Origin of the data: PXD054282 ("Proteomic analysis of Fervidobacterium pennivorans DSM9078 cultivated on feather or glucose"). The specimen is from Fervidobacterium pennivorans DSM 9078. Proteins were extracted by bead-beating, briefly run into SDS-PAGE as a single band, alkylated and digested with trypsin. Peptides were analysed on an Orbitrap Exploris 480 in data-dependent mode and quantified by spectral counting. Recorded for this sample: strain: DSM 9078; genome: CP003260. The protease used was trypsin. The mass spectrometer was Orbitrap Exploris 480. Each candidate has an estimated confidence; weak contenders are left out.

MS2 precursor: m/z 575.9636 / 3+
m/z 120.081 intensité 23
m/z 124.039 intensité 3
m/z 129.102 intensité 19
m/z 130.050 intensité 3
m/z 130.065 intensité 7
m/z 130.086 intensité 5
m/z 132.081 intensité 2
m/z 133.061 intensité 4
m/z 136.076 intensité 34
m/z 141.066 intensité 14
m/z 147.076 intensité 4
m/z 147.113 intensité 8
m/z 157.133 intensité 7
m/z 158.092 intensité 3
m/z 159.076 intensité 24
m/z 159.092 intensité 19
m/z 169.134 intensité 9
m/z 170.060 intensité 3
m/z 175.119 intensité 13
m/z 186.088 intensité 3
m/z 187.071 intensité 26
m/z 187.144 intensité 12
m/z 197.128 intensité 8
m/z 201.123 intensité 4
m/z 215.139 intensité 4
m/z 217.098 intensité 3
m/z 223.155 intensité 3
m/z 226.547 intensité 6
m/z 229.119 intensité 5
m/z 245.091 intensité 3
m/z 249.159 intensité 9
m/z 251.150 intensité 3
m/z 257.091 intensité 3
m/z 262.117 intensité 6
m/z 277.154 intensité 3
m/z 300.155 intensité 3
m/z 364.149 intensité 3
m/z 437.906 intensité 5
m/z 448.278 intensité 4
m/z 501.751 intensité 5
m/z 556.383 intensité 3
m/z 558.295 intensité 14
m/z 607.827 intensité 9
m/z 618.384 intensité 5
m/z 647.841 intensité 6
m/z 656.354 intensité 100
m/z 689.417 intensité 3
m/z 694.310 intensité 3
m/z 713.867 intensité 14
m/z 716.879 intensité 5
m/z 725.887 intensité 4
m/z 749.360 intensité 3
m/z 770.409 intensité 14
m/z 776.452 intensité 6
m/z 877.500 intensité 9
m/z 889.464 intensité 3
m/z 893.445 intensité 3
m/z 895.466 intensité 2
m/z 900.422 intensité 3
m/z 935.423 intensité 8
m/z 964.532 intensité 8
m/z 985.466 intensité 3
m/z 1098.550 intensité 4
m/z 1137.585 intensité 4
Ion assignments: 158.092 (y_1-NH3); 159.076 (a_2); 169.134 (int PV-CO); 175.119 (y_1); 187.071 (b_2); 197.128 (int PV); 201.123 (int LD-CO); 229.119 (int LD); 300.155 (b_3); 501.751 (y_8^2+); 558.295 (y_9^2+); 607.827 (y_10^2+); 647.841 (y_11-NH3^2+); 656.354 (y_11^2+); 713.867 (y_12^2+); 770.409 (y_13^2+); 985.466 (y_8-NH3); 1098.550 (y_9-NH3)
Proposed sequence: GELDPVIGRENEIER 0.99
Molecular formula: C72H120N22O27
Precursor mass error: -0.2 ppm
Matched intensity: 47%
Backbone bonds with an ion: 7 of 14
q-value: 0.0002
Observed mass: 1724.869 Da
Residues the ladder does not order: G1-E2, G8-E14